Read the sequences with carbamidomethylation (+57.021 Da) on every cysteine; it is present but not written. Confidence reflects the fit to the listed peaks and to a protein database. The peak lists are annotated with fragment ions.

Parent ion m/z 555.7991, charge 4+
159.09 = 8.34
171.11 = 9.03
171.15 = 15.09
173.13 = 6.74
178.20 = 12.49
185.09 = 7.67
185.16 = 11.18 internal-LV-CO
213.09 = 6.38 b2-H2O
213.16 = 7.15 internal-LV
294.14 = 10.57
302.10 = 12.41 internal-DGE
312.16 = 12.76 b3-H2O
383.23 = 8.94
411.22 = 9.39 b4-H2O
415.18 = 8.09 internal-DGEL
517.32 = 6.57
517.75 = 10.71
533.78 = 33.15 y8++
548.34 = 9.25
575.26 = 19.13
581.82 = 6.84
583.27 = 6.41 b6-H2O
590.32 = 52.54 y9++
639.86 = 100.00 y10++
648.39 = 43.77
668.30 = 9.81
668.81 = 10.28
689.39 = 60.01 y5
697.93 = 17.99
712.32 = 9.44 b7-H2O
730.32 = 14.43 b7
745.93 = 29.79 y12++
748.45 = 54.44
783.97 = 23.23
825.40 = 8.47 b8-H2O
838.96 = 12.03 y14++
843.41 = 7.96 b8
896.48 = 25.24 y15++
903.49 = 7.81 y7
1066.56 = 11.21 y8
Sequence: ETVVDGELVVLYDVKREEK (99%)
Formula: C98H162N24O34
Matched intensity: 61%
Bond coverage: 9 of 18
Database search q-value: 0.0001
Observed mass: 2219.167 Da
Order taken from the database: E1-V4, G6-E7, D13-V14, K15-K19

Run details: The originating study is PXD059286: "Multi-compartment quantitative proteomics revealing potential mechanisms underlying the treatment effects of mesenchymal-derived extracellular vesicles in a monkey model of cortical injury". Sample organism: Macaca mulatta. Sample details: material: depleted plasma; health: cortical injury of primary motor cortex; time: 14 days after injury (before second infusion). The digestion used trypsin. Instrument: Orbitrap Fusion Lumos, HCD.